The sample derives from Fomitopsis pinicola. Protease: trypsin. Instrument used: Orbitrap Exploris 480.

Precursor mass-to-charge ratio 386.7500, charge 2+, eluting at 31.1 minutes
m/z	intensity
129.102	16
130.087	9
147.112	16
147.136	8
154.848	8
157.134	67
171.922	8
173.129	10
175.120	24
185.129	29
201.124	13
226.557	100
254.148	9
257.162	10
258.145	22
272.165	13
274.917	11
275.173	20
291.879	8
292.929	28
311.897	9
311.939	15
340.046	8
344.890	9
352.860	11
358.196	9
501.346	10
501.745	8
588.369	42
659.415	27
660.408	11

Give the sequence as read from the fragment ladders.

With m/z 386.7500 and charge 2+, the precursor has a neutral mass of 771.485 Da.

Beginning at water plus a proton (19.018), read the y ions from the C-terminus:
y1 147.112: +128.094 = K
y2 275.173: +128.061 = Q
y4 501.346: +226.173 = a mass that would fit L/I + L/I
y5 588.369: +87.023 = S
y6 659.415: +71.046 = A
From the final y ion to the whole peptide (MH+): 113.08 = L/I

Starting from a proton (1.007), the b series reads from the N-terminus:
b2 185.129: +184.122 = possibly A + L/I
b3 272.165: +87.036 = S

Result: LAS[226.173]QK, incomplete where a mass is shown. Leu and Ile weigh the same, so both are written L.

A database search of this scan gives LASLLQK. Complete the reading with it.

226.173 Da is LL, whose residues add up to 226.168.
Calculated mass 771.485 Da; observed 771.485 Da.

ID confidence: almost certain, 98%
Ions assigned: 129.102 y1-H2O | 130.087 y1-NH3 | 147.112 y1 | 157.134 a2 | 173.129 int(SL-CO) | 185.129 b2 | 201.124 int(SL) | 254.148 b3-H2O | 257.162 y2-H2O | 258.145 y2-NH3 | 272.165 b3 | 275.173 y2 | 501.346 y4 | 588.369 y5 | 659.415 y6